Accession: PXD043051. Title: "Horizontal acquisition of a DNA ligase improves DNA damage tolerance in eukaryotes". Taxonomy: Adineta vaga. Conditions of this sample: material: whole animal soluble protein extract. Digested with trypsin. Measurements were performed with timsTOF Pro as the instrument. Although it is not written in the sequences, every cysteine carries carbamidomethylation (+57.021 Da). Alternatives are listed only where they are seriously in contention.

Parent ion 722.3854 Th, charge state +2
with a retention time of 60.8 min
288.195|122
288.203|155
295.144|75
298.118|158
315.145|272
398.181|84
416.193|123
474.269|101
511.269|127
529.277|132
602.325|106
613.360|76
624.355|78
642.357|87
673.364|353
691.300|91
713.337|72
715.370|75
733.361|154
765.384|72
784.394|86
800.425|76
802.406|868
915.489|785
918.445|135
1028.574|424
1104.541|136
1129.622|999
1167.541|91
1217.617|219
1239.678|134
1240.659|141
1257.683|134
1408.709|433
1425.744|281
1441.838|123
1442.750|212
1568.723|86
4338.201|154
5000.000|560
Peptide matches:
1. WQTLIEAQADIR: 99%
Modified residues: none
Formula: C64H102N18O20
Monoisotopic mass: 1442.7518 Da
Precursor error: +3.1 ppm
Explained intensity: 62%
Bonds covered: 9 of 11
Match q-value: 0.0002
Precursor neutral mass: 1442.756 Da
Stretches of unproven order: A9-D10, I11-R12
Fragment matches:
| m/z | ion |
|---|---|
| 288.203 | y2+ |
| 474.269 | y4+ |
| 602.325 | y5+ |
| 673.364 | y6+ |
| 802.406 | y7+ |
| 915.489 | y8+ |
| 1028.574 | y9+ |
| 1129.622 | y10+ |
| 1257.683 | y11+ |
| 315.145 | b2+ |
| 416.193 | b3+ |
| 529.277 | b4+ |
| 642.357 | b5+ |
| 784.394 | y7-H2O+ |
| 1239.678 | y11-H2O+ |
| 1240.659 | y11-NH3+ |
| 298.118 | b2-NH3+ |
| 398.181 | b3-H2O+ |
| 511.269 | b4-H2O+ |
| 624.355 | b5-H2O+ |